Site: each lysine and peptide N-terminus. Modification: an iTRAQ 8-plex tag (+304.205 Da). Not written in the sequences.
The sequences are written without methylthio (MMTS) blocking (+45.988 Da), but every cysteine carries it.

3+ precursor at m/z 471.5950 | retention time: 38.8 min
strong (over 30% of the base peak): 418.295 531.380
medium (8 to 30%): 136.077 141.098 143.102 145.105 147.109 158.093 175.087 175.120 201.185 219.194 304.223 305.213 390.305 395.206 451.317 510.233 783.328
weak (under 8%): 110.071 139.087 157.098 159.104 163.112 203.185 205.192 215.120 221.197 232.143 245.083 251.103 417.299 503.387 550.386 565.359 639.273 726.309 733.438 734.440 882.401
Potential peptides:
1. LLVGSEDYGR, probability 0.99
Formula: C55[13C]7H101N16[15N]O20
Theoretical neutral mass: 1411.7614 Da
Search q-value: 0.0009
From protein: Spectrin alpha chain, non-erythrocytic 1 (SPTAN1, Q13813)
Order not shown by the fragments: none
Ion assignments: 136.077 -> imm(Y), 157.098 -> internal VG, 158.093 -> y1-NH3, 175.120 -> y1, 232.143 -> y2, 305.213 -> tag ion, 390.305 -> a1, 395.206 -> y3, 418.295 -> b1, 503.387 -> a2, 510.233 -> y4, 531.380 -> b2, 639.273 -> y5, 726.309 -> y6, 783.328 -> y7, 882.401 -> y8

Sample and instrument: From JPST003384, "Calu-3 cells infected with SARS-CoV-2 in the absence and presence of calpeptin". The sample was sourced from Homo sapiens. The sample: strain: Calu-3; material: cells. Cleaved with trypsin. These spectra were measured on TripleTOF 5600.